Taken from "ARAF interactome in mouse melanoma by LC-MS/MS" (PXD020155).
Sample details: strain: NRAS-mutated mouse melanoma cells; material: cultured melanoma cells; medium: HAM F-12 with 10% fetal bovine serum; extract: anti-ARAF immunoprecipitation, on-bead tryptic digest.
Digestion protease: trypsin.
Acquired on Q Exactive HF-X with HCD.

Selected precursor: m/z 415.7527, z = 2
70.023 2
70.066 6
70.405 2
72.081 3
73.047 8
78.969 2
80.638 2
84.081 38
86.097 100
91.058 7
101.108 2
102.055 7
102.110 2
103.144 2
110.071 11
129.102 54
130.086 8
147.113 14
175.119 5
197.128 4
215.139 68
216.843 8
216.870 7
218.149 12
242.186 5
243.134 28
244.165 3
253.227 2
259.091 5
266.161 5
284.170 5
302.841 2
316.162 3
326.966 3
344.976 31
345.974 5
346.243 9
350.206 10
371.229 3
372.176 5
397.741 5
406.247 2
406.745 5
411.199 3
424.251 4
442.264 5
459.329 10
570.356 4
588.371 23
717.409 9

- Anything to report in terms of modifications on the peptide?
  Negative.

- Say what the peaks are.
  147.113 y1 +K, 218.149 y2 +A, 346.243 y3 +K, 459.329 y4 +L, 588.371 y5 +E, 717.409 y6 +E, 243.134 b2 +LE, 372.176 b3 +E, 129.102 y1-H2O, 130.086 y1-NH3, 570.356 y5-H2O, 350.206 y6-H2O 2+, 215.139 a2, 406.745 parent-H2O 2+, 242.186 internal LK, 259.091 internal EE, 371.229 internal ELK, 442.264 internal ELKA, 84.081 immonium K-NH3, 86.097 immonium L/I, 101.108 immonium K, 102.055 immonium E

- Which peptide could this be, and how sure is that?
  {"LEELKAK": "99%"}

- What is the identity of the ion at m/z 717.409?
  The ion observed at m/z 717.409 is y6. It represents the last 6 residues (EELKAK), charge 1+.